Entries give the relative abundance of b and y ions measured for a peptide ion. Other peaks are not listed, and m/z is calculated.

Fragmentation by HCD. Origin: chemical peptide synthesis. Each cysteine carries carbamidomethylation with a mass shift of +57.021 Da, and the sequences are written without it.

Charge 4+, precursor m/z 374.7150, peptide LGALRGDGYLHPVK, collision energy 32
147.113 485 y_1
171.113 132 b_2
172.121 21 y_3++
240.650 195 y_4++
242.150 18 b_3
246.181 185 y_2
297.192 59 y_5++
343.234 999 y_3
378.724 25 y_6++
407.235 71 y_7++
418.903 26 y_11+++
442.582 167 y_12+++
461.589 467 y_13+++
480.293 276 y_4
493.259 23 y_9++
571.309 102 y_10++
593.377 175 y_5
627.851 300 y_11++
740.405 24 b_8
813.462 26 y_7
903.468 516 b_9

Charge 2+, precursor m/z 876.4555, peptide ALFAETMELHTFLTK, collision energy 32
147.113 240 y_1
185.128 851 b_2
248.160 525 y_2
332.197 999 b_3
361.245 219 y_3
403.234 270 b_4
508.313 268 y_4
532.277 100 b_5
560.297 47 y_9++
609.361 388 y_5
610.821 115 y_10++
633.324 92 b_6
675.342 127 y_11++
710.861 214 y_12++
746.420 562 y_6
764.365 40 b_7
784.395 347 y_13++
840.937 38 y_14++
859.504 369 y_7
893.407 56 b_8
988.546 399 y_8
1006.491 29 b_9
1119.587 433 y_9
1143.550 58 b_10
1220.634 669 y_10
1244.598 70 b_11
1349.677 438 y_11
1391.666 38 b_12
1420.714 369 y_12
1504.750 41 b_13
1567.782 141 y_13

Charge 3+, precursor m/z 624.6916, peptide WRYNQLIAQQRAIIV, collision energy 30
118.086 355 y_1
231.170 299 y_2
374.680 130 b_5++
431.222 141 b_6++
699.451 90 y_6
729.392 111 b_11++
748.353 93 b_5
764.910 505 b_12++
821.452 999 b_13++
827.510 148 y_7
861.437 312 b_6
877.994 419 b_14++
898.547 533 y_8
1011.631 138 y_9

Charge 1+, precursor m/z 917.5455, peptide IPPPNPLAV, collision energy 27
211.144 67 b_2
308.197 35 b_3
399.260 47 y_4
405.250 7 b_4
513.303 8 y_5
519.293 176 b_5
610.356 43 y_6
616.345 26 b_6
707.409 999 y_7
729.429 106 b_7
800.466 139 b_8
804.461 632 y_8

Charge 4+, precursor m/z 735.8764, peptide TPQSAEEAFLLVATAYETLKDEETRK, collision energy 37
147.113 13 y_1
199.108 34 b_2
303.214 28 y_2
327.166 40 b_3
404.262 279 y_3
414.198 44 b_4
453.238 39 y_7++
485.235 91 b_5
509.780 26 y_8++
533.304 102 y_4
552.281 16 y_14+++
560.304 125 y_9++
585.304 10 y_15+++
614.278 167 b_6
624.825 136 y_10++
662.347 337 y_5
706.357 331 y_11++
741.875 362 y_12++
743.321 320 b_7
777.374 522 y_6
792.399 596 y_13++
814.358 880 b_8
819.423 189 y_21+++
827.918 999 y_14++
877.452 667 y_15++
905.469 451 y_7
933.994 250 y_16++
961.426 717 b_9
990.536 45 y_17++
1018.553 272 y_8
1064.070 16 y_18++
1074.510 340 b_10
1119.600 395 y_9
1187.594 45 b_11
1204.597 13 b_22++
1248.643 288 y_10
1411.706 208 y_11
1482.743 84 y_12
1583.791 48 y_13
1654.828 30 y_14

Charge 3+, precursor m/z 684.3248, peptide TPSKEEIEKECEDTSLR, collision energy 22
175.119 179 y_1
199.108 378 b_2
286.140 150 b_3
375.235 131 y_3
414.235 292 b_4
457.727 114 b_8++
476.283 654 y_4
505.216 168 y_8++
521.774 502 b_9++
543.277 166 b_5
569.264 584 y_9++
586.296 636 b_10++
591.310 268 y_5
633.785 265 y_10++
666.311 542 b_11++
672.320 412 b_6
690.327 403 y_11++
720.352 261 y_6
730.832 370 b_12++
754.849 298 y_12++
785.404 158 b_7
788.346 628 b_13++
819.370 999 y_13++
880.383 469 y_7
883.417 309 y_14++
914.447 421 b_8
926.933 646 y_15++
938.928 149 b_16++
1009.425 525 y_8

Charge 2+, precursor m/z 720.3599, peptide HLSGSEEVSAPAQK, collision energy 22
147.113 48 y_1
251.150 849 b_2
275.171 39 y_2
338.182 72 b_3
443.261 481 y_4
482.236 61 b_5
514.298 47 y_5
601.330 107 y_6
611.278 42 b_6
651.830 59 y_13++
700.399 107 y_7
740.321 50 b_7
829.441 50 y_8
839.389 90 b_8
926.421 69 b_9
997.458 398 b_10
1102.537 152 y_11
1189.570 999 y_12
1293.607 65 b_13
1302.654 79 y_13